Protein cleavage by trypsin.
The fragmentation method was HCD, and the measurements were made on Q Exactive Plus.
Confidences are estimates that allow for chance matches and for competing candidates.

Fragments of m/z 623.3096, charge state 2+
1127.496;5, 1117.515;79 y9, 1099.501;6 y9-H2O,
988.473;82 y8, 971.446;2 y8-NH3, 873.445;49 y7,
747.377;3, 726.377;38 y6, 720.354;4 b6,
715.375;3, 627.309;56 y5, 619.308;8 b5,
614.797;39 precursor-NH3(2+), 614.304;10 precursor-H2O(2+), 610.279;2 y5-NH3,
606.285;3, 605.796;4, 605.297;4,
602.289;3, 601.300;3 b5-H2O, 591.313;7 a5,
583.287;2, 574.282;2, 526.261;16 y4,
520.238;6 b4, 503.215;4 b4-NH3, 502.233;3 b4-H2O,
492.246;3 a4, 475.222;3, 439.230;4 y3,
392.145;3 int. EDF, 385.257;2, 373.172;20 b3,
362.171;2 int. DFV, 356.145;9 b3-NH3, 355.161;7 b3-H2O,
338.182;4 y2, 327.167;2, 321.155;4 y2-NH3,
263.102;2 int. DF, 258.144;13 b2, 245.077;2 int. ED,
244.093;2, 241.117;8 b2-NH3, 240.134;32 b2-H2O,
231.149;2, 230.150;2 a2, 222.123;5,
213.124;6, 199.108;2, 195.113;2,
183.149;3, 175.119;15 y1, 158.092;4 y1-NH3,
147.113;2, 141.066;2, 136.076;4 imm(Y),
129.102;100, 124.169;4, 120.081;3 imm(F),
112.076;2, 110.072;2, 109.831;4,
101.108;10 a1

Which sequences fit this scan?
KEDFVTSTYR
Confidence in the match: very high

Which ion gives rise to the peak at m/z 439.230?
The m/z 439.230 peak is y3, meaning the last 3 residues (TYR), charge 1+.

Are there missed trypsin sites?
After K1; 1 in total.

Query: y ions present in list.
y1, y2, y3, y4, y5, y6, y7, y8 and y9.

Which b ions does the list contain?
b2, b3, b4, b5 and b6.